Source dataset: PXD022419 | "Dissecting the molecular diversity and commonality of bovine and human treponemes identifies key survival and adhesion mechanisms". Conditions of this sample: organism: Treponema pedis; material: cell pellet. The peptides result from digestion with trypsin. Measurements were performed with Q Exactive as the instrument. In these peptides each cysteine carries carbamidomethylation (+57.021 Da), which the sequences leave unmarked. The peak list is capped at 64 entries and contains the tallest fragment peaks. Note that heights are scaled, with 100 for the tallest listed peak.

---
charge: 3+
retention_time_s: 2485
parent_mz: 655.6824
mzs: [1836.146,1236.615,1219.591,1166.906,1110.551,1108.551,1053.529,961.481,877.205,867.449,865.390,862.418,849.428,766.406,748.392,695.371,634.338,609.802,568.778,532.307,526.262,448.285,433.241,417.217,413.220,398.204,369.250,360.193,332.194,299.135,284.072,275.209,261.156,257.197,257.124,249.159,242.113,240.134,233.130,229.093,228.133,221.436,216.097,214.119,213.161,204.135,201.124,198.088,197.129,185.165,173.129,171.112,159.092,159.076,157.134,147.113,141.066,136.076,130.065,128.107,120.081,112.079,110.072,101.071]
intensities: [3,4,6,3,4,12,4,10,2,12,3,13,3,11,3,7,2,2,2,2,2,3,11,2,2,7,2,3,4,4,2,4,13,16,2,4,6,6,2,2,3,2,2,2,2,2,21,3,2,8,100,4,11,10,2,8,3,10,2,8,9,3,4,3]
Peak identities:
immonium Q: 101.071
immonium F: 120.081
internal GT-H2O: 141.066
y1: 147.113
internal GT: 159.076
internal IG: 171.112
a2: 173.129
internal NT-H2O: 198.088
b2: 201.124
internal VN: 214.119
internal NT: 216.097
internal VQ: 228.133
internal NN: 229.093
y2-H2O: 257.197
y2: 275.209
y10-H2O++: 609.802
y5: 634.338
y6: 748.392
y7: 862.418
y8: 961.481
y9: 1108.551
y10-NH3: 1219.591
y10: 1236.615
Putative peptide: SIIGTGTVQFVNNTEEKK, near certain
Modifications: none | Elemental formula: C85H141N23O30 | Calculated mass: 1964.0215 Da | Bond coverage: 9 of 17 | Source protein: 5-nitroimidazole antibiotic resistance protein (TPE_2661, S6A272) | Precursor neutral mass: 1964.025 Da | Residues whose order the peaks leave open: S1-I2, I3-V8, T14-E16
Likely interfering peptide: TVLSHVETLAGGK, 2+, precursor 656.37. Ions: y2 204.135, y3 261.156, y4 332.194, b7 766.406, b8 867.449